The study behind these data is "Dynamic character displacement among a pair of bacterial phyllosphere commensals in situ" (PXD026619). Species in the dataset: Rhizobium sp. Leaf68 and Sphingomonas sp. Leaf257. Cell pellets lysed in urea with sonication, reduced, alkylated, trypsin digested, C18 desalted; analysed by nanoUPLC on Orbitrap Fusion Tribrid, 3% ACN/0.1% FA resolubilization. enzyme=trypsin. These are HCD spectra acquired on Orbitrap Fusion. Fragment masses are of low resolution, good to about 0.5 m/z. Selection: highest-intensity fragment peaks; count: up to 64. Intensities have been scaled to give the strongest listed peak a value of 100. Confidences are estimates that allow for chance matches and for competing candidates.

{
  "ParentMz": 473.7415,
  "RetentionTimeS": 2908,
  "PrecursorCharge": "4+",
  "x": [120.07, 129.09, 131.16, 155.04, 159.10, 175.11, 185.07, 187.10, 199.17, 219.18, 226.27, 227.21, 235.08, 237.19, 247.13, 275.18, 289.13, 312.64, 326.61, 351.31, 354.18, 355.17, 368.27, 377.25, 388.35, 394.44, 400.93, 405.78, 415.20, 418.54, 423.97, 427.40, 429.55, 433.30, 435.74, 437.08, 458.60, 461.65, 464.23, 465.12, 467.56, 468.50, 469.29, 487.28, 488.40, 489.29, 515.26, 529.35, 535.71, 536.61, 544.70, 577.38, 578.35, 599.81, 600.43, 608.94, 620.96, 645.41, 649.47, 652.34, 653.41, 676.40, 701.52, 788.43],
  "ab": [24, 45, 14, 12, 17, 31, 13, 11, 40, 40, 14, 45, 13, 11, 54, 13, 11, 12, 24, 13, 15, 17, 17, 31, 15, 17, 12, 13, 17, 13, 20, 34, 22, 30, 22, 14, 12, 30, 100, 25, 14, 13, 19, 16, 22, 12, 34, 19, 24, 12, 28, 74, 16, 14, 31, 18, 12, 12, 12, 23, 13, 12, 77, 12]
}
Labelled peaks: 175.11 = y1 +R | 377.25 = y3 +AM | 464.23 = y4 +S | 577.38 = y5 +L | 676.40 = y6 +V | 620.96 = y11 2+ | 515.26 = b4 | 652.34 = b5 +H | 544.70 = b9 2+ | 608.94 = b10 2+ +K | 289.13 = y2-NH3 or y5 2+ | 487.28 = b8 2+ or a4 | 469.29 = parent-H2O 4+ | 465.12 = y4 isotope | 578.35 = y5 isotope | 653.41 = b5 isotope
Possible peptides:
1. [+43.0058]-SRVEHTYGDKVLSAMR - uncertain
Observed mass: 1890.937 Da